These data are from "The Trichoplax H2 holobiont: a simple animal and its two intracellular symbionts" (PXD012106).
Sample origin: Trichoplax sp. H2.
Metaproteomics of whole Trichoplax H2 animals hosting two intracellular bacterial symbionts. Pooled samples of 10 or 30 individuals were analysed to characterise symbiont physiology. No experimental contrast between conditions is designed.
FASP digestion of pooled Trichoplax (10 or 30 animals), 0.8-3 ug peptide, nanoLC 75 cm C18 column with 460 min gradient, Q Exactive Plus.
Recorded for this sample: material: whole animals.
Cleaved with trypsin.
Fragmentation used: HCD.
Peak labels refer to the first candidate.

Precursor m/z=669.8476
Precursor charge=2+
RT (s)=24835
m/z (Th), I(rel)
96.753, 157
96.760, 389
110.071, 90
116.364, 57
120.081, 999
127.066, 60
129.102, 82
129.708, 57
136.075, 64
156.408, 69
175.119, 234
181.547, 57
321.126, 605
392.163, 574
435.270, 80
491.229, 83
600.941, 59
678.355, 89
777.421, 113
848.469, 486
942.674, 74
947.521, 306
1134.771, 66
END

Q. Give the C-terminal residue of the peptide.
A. Arginine, i.e. R.

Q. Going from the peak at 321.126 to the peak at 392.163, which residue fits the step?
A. Gap 71.037: alanine (A), residue mass 71.037.

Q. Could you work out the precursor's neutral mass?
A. The expression (m/z − 1.00728) × 2 evaluates to 1337.681 Da.

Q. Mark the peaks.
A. F immonium = 120.08, y1 = 175.12, b2 = 321.13, b3 = 392.16, y3 = 435.27, b4 = 491.23, y5 = 678.36, y6 = 777.42, y7 = 848.47, y8 = 947.52

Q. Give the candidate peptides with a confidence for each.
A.
1) [+42.0106]-MFAVAVNEFIR [99%]

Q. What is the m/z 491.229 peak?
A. Ion b4 is the peak at m/z 491.229: the first 4 residues (MFAV), charge 1+.

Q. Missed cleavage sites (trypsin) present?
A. Zero.